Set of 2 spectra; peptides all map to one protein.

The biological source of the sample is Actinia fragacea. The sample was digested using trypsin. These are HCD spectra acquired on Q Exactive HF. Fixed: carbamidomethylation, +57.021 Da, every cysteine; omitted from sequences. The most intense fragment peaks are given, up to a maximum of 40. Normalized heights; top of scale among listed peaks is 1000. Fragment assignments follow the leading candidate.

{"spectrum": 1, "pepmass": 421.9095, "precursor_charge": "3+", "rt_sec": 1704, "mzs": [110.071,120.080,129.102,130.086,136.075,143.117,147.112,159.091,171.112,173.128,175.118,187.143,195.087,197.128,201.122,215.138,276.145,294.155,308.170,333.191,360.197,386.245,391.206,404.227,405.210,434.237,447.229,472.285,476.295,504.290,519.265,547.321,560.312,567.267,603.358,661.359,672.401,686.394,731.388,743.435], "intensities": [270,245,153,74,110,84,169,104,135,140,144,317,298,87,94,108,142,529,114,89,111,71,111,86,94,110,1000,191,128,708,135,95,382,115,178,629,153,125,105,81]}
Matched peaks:
  175.12 y(1) +R
  360.20 y(3) +QG
  447.23 y(4) +S
  560.31 y(5) +I
  661.36 y(6) +T
  195.09 b(2) +HG
  294.16 b(3) +V
  391.21 b(4) +P
  504.29 b(5) +L
  603.36 b(6) +V
  276.15 b(3)-H2O
  686.39 b(7)-H2O
  476.30 a(5)
  173.13 int VT-CO
  187.14 int TI-CO
  197.13 int VP
  201.12 int VT
  215.14 int TI
  110.07 H immonium
Sequences that fit:
#1 HGVPLVTISQGR, secure

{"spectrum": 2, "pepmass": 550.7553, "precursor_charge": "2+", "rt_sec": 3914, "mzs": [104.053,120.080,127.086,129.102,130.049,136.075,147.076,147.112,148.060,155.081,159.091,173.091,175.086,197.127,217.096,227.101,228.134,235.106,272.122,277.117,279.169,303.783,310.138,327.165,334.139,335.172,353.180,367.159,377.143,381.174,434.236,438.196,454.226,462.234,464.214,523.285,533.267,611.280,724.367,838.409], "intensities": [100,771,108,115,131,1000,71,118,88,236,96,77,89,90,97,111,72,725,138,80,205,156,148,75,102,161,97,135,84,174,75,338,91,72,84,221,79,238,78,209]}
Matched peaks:
  147.11 y(1) +K
  335.17 y(3) +GM
  464.21 y(4) +E
  611.28 y(5) +F
  724.37 y(6) +I
  838.41 y(7) +N
  377.14 b(3) +DFN
  129.10 y(1)-H2O
  235.11 a(2)
  334.14 int FEG
  104.05 M immonium
  120.08 F immonium
Sequences that fit:
#1 DFNIFEGMK, secure

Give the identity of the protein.
dihydropyrimidinase (LOC116307765, A0A6P8JAU8, Actinia tenebrosa).

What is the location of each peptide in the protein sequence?
DFNIFEGMK (424-432), HGVPLVTISQGR (434-445).

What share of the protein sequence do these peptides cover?
The covered part amounts to 21 of 568 residues (4%).